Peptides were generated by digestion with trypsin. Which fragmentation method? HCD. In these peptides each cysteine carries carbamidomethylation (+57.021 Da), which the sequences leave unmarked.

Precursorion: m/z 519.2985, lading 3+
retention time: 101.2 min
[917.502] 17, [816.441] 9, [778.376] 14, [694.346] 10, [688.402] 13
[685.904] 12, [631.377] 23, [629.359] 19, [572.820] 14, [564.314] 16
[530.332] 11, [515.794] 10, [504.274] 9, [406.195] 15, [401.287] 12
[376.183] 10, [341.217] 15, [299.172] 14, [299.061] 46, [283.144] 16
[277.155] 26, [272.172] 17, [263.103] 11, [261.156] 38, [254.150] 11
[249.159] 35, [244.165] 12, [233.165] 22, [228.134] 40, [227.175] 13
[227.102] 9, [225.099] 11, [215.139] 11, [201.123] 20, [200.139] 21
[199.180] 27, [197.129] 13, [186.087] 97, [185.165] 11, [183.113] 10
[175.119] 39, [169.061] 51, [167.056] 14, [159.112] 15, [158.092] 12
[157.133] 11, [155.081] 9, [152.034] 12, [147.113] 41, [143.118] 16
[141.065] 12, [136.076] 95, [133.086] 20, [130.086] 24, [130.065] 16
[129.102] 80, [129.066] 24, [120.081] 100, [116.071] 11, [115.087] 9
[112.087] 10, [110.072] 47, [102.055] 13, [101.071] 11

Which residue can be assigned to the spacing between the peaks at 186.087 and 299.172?
Difference 113.085, in line with leucine or isoleucine (L/I) (residue mass 113.084).

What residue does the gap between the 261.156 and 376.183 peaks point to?
The separation is 115.027, consistent with aspartate (D) at residue mass 115.027.

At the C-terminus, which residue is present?
K, lysine.

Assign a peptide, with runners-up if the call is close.
GQILNLTQALKDNK
Assignment confidence: 99%

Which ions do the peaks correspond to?
147.113 y1 +K, 261.156 y2 +N, 376.183 y3 +D, 504.274 y4 +K, 688.402 y6 +AL, 917.502 y8 +TQ, 515.794 y9²⁺ +L, 572.820 y10²⁺ +N, 629.359 y11²⁺ +L, 685.904 y12²⁺ +I, 186.087 b2 +GQ, 299.172 b3 +I, 129.102 y1-H2O, 130.086 y1-NH3, 564.314 y10-NH3²⁺, 169.061 b2-NH3, 158.092 a2, 341.217 int ILN, 101.071 imm(Q)

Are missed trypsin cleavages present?
Missed after K11; count 1.

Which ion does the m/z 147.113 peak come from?
What appears at m/z 147.113 is y1, namely the last residue (K), charge 1+.

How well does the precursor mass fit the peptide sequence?
A theoretical m/z of 519.2983 puts the error at +0.5 ppm.